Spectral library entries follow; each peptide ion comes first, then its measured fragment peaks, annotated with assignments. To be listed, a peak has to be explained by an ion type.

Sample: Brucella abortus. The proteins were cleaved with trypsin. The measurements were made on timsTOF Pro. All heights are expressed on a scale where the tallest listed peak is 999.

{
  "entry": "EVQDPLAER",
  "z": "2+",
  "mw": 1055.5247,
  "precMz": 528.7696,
  "masses": [244.095, 293.173, 304.165, 339.167, 357.171, 357.191, 375.198, 405.710, 454.195, 472.206, 488.283, 551.247, 567.326, 568.306, 585.336, 665.325, 682.357, 683.341, 700.364, 810.421, 811.389, 828.420, 927.482, 1056.528],
  "heights": [28, 32, 35, 110, 28, 13, 162, 44, 61, 46, 43, 56, 14, 36, 999, 38, 14, 12, 353, 11, 66, 282, 22, 28],
  "label": ["internal QD", "y5++", "y2+", "b3-H2O+", "b3+", "y3-H2O+", "y3+", "y7-H2O++", "b4-H2O+", "b4+", "y4+", "b5-H2O+", "y5-H2O+", "y5-NH3+", "y5+", "b6-NH3+", "y6-H2O+", "y6-NH3+", "y6+", "y7-H2O+", "y7-NH3+", "y7+", "y8+", "prec+"]
}
ID confidence: 99%

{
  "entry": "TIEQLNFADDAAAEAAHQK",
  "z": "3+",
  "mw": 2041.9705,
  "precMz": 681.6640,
  "masses": [344.183, 412.226, 449.170, 483.270, 554.307, 585.333, 599.282, 683.347, 754.382, 825.419, 850.404, 896.463, 1011.481, 1197.545, 1458.661, 1571.745, 1681.786, 1828.844],
  "heights": [105, 154, 212, 105, 466, 108, 155, 463, 719, 273, 197, 228, 125, 99, 634, 439, 767, 999],
  "label": ["b3+", "y3+", "internal FADD", "y4+", "y5+", "b5+", "y12++", "y6+", "y7+", "y8+", "y16++", "y9+", "y10+", "y12+", "y14+", "y15+", "y16-H2O+", "y17+"]
}
ID confidence: 99%

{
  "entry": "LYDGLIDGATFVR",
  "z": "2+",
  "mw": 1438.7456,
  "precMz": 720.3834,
  "masses": [249.160, 377.180, 421.208, 449.195, 516.280, 562.290, 582.301, 650.362, 675.377, 711.853, 765.387, 878.469, 1030.578, 1048.583, 1163.612],
  "heights": [303, 115, 148, 92, 94, 331, 125, 616, 212, 162, 945, 999, 108, 247, 698],
  "label": ["a2+", "internal GATF", "a4+", "b4+", "y10-NH3++", "b5+", "y11++", "y6+", "b6+", "prec-NH3++", "y7+", "y8+", "y10-H2O+", "y10+", "y11+"]
}
ID confidence: 99%

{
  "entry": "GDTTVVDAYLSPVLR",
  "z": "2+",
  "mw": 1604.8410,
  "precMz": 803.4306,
  "masses": [357.140, 456.214, 474.220, 484.330, 555.276, 571.355, 573.281, 684.441, 741.347, 794.422, 847.505, 918.552, 922.417, 1033.575, 1132.633, 1231.708],
  "heights": [681, 228, 651, 232, 118, 320, 221, 999, 110, 145, 177, 143, 171, 658, 428, 343],
  "label": ["b4-H2O+", "b5-H2O+", "b5+", "y4+", "b6-H2O+", "y5+", "b6+", "y6+", "b8-H2O+", "prec-H2O++", "y7+", "y8+", "b9+", "y9+", "y10+", "y11+"]
}
ID confidence: 99%